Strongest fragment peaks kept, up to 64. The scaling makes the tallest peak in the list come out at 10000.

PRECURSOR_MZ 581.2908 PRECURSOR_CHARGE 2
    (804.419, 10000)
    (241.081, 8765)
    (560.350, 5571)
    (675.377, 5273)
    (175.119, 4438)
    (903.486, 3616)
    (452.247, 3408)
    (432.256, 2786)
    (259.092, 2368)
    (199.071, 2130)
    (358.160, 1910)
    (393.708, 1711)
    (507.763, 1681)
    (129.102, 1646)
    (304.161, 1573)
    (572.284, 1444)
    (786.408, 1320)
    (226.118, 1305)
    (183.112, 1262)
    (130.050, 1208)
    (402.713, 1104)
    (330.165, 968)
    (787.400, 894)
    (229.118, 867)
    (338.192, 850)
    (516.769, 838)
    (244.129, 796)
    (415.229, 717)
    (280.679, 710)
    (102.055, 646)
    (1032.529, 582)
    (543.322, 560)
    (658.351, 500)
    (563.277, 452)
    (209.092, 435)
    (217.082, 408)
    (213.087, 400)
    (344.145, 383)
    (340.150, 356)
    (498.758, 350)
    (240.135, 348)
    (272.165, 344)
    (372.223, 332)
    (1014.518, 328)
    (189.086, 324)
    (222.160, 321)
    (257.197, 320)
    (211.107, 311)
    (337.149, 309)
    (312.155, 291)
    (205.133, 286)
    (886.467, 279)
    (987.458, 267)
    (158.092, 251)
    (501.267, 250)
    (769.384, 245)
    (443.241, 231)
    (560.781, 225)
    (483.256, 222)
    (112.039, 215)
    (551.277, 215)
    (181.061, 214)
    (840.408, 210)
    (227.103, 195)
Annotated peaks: 175.119 [y1 +R], 304.161 [y2 +E], 432.256 [y3 +K], 560.350 [y4 +K], 280.679 [y4++], 675.377 [y5 +D], 338.192 [y5++], 804.419 [y6 +E], 402.713 [y6++], 903.486 [y7 +V], 452.247 [y7++], 1032.529 [y8 +E], 516.769 [y8++], 130.050 [b1 +(+42.01)-S], 259.092 [b2 +E], 358.160 [b3 +V], 987.458 [b8], 158.092 [y1-NH3], 415.229 [y3-NH3], 543.322 [y4-NH3], 272.165 [y4-NH3++], 658.351 [y5-NH3], 786.408 [y6-H2O], 787.400 [y6-NH3], 393.708 [y6-H2O++], 886.467 [y7-NH3], 443.241 [y7-H2O++], 1014.518 [y8-H2O], 507.763 [y8-H2O++], 241.081 [b2-H2O], 340.150 [b3-H2O], 840.408 [b7-H2O], 102.055 [a1], 330.165 [a3], 572.284 [p-H2O++], 211.107 [int. EV-H2O], 229.118 [int. EV], 244.129 [int. DK], 257.197 [int. KK], 344.145 [int. VED], 372.223 [int. DKK], 501.267 [int. EDKK]
Interpretation: (+42.01)-SEVEDKKER, probability 99%
Molecular formula: C47H80N14O20
Mass error: -0.2 ppm
Matched intensity: 86%
Bonds covered: 8 of 8
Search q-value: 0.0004
Species: Mytilus galloprovincialis
Order not shown by the fragments: none

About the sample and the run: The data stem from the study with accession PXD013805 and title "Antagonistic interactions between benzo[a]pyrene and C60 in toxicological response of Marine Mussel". Sampled organism(s): Mytilus galloprovincialis. Sample conditions: material: digestive gland. The peptides result from digestion with trypsin. The instrument used was LTQ Orbitrap Velos.